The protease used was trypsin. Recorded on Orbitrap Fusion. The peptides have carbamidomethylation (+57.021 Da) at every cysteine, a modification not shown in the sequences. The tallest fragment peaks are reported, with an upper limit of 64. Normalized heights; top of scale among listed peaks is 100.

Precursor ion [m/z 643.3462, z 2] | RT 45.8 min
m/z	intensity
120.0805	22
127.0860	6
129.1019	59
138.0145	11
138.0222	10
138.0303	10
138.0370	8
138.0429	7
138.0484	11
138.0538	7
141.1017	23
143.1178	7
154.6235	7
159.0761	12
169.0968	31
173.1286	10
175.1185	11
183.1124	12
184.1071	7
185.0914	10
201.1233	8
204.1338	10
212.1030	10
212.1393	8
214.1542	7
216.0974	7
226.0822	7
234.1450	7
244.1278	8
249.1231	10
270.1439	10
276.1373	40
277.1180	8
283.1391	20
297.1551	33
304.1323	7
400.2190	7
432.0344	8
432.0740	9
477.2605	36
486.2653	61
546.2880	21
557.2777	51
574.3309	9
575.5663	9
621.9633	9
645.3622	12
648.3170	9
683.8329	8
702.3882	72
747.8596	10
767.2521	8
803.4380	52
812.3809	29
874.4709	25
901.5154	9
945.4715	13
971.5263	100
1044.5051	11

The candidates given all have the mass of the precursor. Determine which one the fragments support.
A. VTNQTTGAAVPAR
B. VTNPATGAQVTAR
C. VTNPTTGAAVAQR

B: VTNPATGAQVTAR. Matched fragment ions of the b and y series: 4 for A, 9 for B and 5 for C.

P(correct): 99%
Fragment annotation:
internal PA-CO: 141.1017
internal TG: 159.0761
internal PA: 169.0968
a2: 173.1286
y1: 175.1185
b2-H2O: 183.1124
internal NP-CO: 184.1071
b2: 201.1233
internal NP: 212.1030
internal TN: 216.0974
internal PAT: 270.1439
internal NPA: 283.1391
b3-H2O: 297.1551
internal AQVT: 400.2190
y10-H2O++: 477.2605
y10++: 486.2653
y5: 574.3309
y6: 645.3622
y7: 702.3882
y8: 803.4380
y9: 874.4709
y10: 971.5263